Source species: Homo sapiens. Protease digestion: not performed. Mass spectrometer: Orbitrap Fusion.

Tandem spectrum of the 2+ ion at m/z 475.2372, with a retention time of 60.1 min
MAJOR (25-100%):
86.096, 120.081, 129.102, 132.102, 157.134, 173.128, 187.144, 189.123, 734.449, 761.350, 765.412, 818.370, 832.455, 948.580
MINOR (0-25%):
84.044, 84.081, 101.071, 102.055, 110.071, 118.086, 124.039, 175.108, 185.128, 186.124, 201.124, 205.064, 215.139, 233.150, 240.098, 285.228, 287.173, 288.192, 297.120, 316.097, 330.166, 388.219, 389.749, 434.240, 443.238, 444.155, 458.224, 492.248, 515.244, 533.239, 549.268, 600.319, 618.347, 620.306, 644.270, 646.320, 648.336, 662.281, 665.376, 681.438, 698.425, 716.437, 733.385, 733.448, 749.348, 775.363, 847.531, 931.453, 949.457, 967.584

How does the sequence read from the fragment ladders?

For precursor m/z 475.2372 and charge 2+: neutral mass 948.460 Da.

The y ions, taken from the C-terminus, build up from water plus a proton (19.018):
y1 132.102: +113.084 = L/I
y2 189.123: +57.021 = G
y3 288.192: +99.069 = V
y5 492.248: +204.056 = a gap, perhaps C + T, or G + M(+15.99)
y6 620.306: +128.058 = Q
y7 749.348: +129.042 = E
End of the y ladder to MH+: 200.12 = a gap, perhaps L/I + S, or T + V

b ladder, read from the N-terminal end, beginning with a proton (1.007):
b2 201.124: +200.117 = a gap, perhaps L/I + S, or T + V
b3 330.166: +129.042 = E
b4 458.224: +128.058 = Q
b5 515.244: +57.020 = G
b6 662.281: +147.037 = M(+15.99)
b7 761.350: +99.069 = V
b8 818.370: +57.020 = G
From: last b ion; to: whole peptide (MH+ - H2O); difference: 113.09 = L/I

From these steps alone: [200.117 Da]EQGM[Oxidation]VGL. L = Leu or Ile.

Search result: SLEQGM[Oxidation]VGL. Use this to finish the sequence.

200.117 = SL (calculated 200.116)
The peptide's calculated mass is 948.459 Da.

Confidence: almost certain
Peak identities:
84.044  immonium E-H2O
86.096  immonium L/I
101.071  immonium Q
102.055  immonium E
132.102  y1
173.128  a2
189.123  y2
201.124  b2
288.192  y3
330.166  b3
443.238  precursor-CH4SO++
458.224  b4
492.248  y5
515.244  b5
620.306  y6
644.270  b6-H2O
662.281  b6
749.348  y7
761.350  b7
818.370  b8
Apparently also in the isolation window: ALFGKTDVV (2+, m/z 475.27): y1 118.086, b2 185.128, y6 618.347, b7 733.385, y7 765.412, b8 832.455